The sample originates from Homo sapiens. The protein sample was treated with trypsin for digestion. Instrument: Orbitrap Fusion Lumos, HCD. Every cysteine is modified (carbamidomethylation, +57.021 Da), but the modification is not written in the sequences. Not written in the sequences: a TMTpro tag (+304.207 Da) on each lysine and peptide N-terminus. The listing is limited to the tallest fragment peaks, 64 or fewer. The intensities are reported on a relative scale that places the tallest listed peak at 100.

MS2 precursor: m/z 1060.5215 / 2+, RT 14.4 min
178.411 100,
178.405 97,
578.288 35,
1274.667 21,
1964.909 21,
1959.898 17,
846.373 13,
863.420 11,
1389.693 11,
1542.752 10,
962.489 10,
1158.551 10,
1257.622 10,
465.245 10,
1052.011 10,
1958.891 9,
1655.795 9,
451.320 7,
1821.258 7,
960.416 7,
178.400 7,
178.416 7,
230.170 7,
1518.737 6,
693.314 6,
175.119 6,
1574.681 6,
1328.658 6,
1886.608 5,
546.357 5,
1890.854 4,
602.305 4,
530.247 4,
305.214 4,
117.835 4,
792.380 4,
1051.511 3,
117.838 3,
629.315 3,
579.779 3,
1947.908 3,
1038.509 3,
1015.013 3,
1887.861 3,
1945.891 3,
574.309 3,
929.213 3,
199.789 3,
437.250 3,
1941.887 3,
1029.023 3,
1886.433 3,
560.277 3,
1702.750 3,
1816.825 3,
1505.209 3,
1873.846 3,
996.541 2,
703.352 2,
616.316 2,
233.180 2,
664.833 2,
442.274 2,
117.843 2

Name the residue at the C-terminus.
R (arginine).

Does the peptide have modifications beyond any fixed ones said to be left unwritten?
None to report.

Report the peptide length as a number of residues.
Residues: 16.

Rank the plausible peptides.
CHEDNVVVAVDSTTNR
Confidence in the match: 99%

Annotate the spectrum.
ion	m/z
y1	175.119
y5	578.288
y6	693.314
y7	792.380
y8	863.420
y9	962.489
y12	1274.667
y13	1389.693
y14	1518.737
y15	1655.795
b1	465.245
b2	602.305
b4	846.373
b5	960.416
b7	1158.551
b8	1257.622
b8²⁺	629.315
b9	1328.658
b9²⁺	664.833
b11	1542.752
y5-H2O	560.277
a1	437.250
a2	574.309
a3	703.352
precursor-H2O²⁺	1051.511
precursor-NH3²⁺	1052.011
tag ion	305.214

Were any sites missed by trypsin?
No, none.

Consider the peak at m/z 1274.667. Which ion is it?
The peak at m/z 1274.667 is the ion y12, which here means the last 12 residues (NVVVAVDSTTNR), charge 1+.